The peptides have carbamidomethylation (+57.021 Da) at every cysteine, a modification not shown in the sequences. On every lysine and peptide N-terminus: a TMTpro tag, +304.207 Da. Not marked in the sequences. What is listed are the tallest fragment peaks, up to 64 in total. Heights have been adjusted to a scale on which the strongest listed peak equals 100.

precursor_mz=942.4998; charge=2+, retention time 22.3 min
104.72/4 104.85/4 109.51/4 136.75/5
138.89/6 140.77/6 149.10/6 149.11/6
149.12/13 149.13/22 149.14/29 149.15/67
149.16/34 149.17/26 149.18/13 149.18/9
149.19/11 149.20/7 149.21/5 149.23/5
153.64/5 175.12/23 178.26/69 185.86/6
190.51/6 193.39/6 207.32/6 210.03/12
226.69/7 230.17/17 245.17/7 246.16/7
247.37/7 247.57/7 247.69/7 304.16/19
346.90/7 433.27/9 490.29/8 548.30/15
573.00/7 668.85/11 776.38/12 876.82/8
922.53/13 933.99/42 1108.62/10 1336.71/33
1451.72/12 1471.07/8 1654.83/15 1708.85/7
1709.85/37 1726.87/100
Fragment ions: 933.99 prec-NH3²⁺, 175.12 y1, 304.16 y2, 548.30 b2, 922.53 y5, 776.38 b4, 1451.72 y9, 668.85 y8²⁺, 433.27 b1
Hits: {"QDNNWGKEER": "high"}
PTMs: only the fixed ones
Chemical formula: C68[13C]14H128N20[15N]4O26
Theoretical neutral mass: 1882.9783 Da
Explained intensity: 18%
Bond coverage: 6 of 9
Organism: Mus musculus
Precursor neutral mass: 1882.985 Da

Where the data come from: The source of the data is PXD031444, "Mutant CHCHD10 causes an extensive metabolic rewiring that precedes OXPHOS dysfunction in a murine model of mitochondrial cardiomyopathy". Derived from Mus musculus. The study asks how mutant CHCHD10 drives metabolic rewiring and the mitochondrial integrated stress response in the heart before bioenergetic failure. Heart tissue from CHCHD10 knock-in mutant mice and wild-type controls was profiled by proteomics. Experimental condition: material: heart. For digestion, trypsin was used. The fragmentation method was HCD, and the measurements were made on Orbitrap Fusion Lumos.